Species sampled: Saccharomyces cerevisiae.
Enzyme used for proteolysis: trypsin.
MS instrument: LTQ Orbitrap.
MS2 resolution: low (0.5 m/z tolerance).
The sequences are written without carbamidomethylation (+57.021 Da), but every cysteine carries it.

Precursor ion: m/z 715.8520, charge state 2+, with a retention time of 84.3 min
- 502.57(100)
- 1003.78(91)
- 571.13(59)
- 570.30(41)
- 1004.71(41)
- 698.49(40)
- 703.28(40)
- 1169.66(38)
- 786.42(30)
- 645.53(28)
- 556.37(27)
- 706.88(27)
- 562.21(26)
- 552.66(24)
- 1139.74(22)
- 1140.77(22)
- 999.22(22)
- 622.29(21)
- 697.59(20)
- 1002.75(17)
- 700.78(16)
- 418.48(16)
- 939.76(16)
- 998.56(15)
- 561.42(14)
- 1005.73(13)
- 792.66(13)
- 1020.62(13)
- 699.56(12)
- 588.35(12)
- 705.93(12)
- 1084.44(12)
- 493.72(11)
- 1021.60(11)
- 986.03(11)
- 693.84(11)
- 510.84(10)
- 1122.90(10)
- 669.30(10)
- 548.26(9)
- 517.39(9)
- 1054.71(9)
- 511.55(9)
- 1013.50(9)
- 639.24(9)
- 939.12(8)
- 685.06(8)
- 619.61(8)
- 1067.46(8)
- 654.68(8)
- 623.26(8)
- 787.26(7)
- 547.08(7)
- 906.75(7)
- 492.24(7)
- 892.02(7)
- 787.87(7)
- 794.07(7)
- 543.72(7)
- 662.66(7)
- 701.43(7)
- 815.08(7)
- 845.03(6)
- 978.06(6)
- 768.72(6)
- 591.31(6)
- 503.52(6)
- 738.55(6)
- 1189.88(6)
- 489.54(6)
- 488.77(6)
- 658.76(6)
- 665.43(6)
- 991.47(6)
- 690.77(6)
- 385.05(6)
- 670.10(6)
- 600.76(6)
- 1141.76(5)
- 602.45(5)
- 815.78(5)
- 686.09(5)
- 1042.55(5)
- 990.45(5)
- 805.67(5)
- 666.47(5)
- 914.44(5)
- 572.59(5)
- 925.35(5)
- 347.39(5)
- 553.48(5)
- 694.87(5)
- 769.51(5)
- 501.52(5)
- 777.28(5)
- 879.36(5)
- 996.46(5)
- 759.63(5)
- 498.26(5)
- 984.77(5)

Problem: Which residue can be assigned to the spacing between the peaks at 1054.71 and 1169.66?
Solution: The interval measures 114.95 and matches aspartate (D), residue mass 115.03.

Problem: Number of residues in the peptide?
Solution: The peptide is 13 residues long.

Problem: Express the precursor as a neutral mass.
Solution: 1429.689 Da = 2 × (m/z − 1.00728).

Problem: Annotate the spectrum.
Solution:
y3 +SIK: 347.39
y4 +A: 418.48
y5 +V: 517.39
y6 +A: 588.35
y7 +G: 645.53
y8 +F: 792.66
y9 +F: 939.76
y10 +D: 1054.71
y11 +D: 1169.66
b4: 492.24
b5 +F: 639.24
b6 +F: 786.42
b8 +GA: 914.44
b9 +V: 1013.50
b10 +A: 1084.44
b5-NH3: 622.29
b9-NH3: 996.46
precursor-H2O++: 706.88
b5-NH3 M+1: 623.26
b6 M+1: 787.26

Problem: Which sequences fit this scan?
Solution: NFDDFFGAVASIK
Reliability: 99%

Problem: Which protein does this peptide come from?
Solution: 5'-deoxynucleotidase YBR242W (YBR242W, P38331), residues 198 to 210.